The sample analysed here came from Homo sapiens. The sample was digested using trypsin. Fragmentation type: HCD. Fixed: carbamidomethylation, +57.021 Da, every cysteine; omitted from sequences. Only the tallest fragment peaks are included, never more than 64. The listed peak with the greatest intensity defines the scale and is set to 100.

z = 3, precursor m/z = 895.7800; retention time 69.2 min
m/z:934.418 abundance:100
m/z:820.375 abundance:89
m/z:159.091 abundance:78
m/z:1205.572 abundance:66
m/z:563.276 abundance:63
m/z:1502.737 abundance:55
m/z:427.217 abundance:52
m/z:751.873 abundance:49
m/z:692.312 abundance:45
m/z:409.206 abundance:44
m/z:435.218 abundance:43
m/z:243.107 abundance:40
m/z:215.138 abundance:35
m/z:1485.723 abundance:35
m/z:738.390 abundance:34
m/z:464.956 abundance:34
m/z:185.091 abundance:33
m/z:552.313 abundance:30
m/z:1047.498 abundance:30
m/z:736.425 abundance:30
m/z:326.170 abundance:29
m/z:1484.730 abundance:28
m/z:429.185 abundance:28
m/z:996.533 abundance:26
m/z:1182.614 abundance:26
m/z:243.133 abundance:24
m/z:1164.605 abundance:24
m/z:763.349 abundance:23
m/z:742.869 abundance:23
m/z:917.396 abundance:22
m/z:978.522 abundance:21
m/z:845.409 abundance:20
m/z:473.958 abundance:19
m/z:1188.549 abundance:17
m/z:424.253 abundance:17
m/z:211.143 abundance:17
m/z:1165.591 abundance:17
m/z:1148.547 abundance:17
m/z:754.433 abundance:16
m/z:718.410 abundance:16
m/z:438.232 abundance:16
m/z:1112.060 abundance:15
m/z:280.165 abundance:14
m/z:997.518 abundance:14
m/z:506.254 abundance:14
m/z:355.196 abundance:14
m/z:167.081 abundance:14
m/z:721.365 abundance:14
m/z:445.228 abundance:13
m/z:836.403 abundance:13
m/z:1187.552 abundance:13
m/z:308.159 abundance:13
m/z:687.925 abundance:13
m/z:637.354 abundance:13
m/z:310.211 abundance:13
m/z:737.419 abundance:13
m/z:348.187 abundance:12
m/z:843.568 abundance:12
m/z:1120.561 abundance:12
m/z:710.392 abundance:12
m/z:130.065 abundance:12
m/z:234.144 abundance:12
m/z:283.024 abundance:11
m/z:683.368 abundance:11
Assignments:
- y2, 234.144
- y3, 348.187
- y4, 435.218
- y5, 506.254
- y6, 563.276
- y7, 692.312
- y8, 763.349
- y9, 820.375
- y10, 934.418
- y11, 1047.498
- y12, 1148.547
- y13, 1205.572
- y16, 1502.737
- y16^2+, 751.873
- y22^2+, 1120.561
- b2, 243.133
- b4, 445.228
- b7, 754.433
- b9, 996.533
- b10, 1182.614
- y10-NH3, 917.396
- y13-H2O, 1187.552
- y13-NH3, 1188.549
- y16-H2O, 1484.730
- y16-NH3, 1485.723
- y16-H2O^2+, 742.869
- y17-NH3^2+, 836.403
- y22-NH3^2+, 1112.060
- b3-H2O, 326.170
- b4-H2O, 427.217
- b6-H2O, 637.354
- b7-H2O, 736.425
- b9-H2O, 978.522
- b10-H2O, 1164.605
- b10-NH3, 1165.591
- a2, 215.138
- internal PS-H2O, 167.081
- internal PS, 185.091
- internal PL, 211.143
- internal NQ, 243.107
- internal PLV, 310.211
- internal PSLG, 355.196
- internal PLVN, 424.253
- internal NQW, 429.185
- internal PLVNQ, 552.313
- internal PLVNQW, 738.390
- imm. W, 159.091
Match: ELTTPLVNQWPSLGTLNGAEGASNSK isolated at M+1 (high)
Mods: none | Formula: C116H186N32O41 | Monoisotopic mass: 2683.3453 Da | Share of listed intensity explained: 83% | Cleavages seen: 17 of 25 | Taxon: Homo sapiens | Order not shown by the fragments: E1-L2, P5-V7, N8-Q9, P11-L13, S25-K26